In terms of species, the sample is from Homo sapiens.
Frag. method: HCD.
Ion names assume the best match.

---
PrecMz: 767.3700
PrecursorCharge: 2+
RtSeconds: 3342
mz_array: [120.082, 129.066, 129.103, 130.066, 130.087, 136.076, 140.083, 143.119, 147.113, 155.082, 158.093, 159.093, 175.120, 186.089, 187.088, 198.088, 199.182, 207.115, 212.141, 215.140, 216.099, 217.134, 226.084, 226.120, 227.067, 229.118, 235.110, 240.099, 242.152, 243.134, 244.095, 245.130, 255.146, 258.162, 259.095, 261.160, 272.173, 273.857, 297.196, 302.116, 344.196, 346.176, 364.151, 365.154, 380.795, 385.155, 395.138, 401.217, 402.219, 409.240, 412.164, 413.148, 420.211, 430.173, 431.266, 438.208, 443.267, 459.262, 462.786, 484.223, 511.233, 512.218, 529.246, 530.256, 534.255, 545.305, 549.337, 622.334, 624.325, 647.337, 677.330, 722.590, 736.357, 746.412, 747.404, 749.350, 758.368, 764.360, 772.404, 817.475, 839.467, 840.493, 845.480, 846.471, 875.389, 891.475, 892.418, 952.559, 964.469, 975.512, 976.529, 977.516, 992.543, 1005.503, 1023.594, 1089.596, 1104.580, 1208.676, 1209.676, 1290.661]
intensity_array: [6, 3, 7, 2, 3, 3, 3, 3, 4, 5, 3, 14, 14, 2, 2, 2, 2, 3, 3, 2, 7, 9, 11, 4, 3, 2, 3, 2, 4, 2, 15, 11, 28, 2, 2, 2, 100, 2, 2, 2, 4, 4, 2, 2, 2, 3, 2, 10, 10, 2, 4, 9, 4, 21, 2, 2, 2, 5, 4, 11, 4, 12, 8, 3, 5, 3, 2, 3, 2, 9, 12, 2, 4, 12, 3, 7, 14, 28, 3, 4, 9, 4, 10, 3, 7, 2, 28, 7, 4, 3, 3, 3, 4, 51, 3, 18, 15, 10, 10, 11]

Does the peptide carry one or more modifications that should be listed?
None.

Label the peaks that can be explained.
* 175.120 = y1 +R
* 272.173 = y2 +P
* 401.217 = y3 +E
* 530.256 = y4 +E
* 677.330 = y5 +F
* 764.360 = y6 +S
* 892.418 = y7 +Q
* 1005.503 = y8 +L
* 1104.580 = y9 +V
* 1290.661 = y10 +W
* 244.095 = b2 +QD
* 430.173 = b3 +W
* 529.246 = b4 +V
* 158.093 = y1-17
* 255.146 = y2-17
* 875.389 = y7-17
* 438.208 = y7-17^2
* 226.084 = b2-18
* 227.067 = b2-17
* 412.164 = b3-18
* 413.148 = b3-17
* 511.233 = b4-18
* 512.218 = b4-17
* 624.325 = b5-18
* 216.099 = a2
* 758.368 = parent-18^2
* 207.115 = int SF-28
* 235.110 = int SF
* 242.152 = int LQ
* 259.095 = int EE
* 302.116 = int DW
* 364.151 = int SFE
* 120.082 = imm F
* 159.093 = imm W

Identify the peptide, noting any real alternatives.
QDWVLQSFEEPR (highly likely, 90%)

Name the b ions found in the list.
b2, b3 and b4.